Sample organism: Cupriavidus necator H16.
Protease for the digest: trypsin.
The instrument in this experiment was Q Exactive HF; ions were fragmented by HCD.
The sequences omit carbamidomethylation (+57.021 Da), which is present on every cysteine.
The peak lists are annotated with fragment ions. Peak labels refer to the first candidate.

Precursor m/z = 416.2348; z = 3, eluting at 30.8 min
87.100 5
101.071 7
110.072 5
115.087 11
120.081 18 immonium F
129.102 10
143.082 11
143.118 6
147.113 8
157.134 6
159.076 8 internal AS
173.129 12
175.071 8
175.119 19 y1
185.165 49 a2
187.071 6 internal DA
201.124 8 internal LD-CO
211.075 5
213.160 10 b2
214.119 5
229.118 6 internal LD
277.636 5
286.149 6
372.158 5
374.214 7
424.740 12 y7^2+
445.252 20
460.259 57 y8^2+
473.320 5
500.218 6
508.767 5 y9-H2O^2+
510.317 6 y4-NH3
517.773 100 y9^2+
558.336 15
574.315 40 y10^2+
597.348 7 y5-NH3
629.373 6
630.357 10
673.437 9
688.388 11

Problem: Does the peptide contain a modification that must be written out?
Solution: No, there is none to report.

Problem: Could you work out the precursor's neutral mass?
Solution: By the relation M = (m/z − 1.00728) × 3, M is 1245.683 Da.

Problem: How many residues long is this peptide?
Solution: Residue count: 11.

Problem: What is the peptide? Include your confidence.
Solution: {"VLDASFSPVRR": "high"}

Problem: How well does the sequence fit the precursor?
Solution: Computed m/z 416.2349, giving -0.3 ppm error.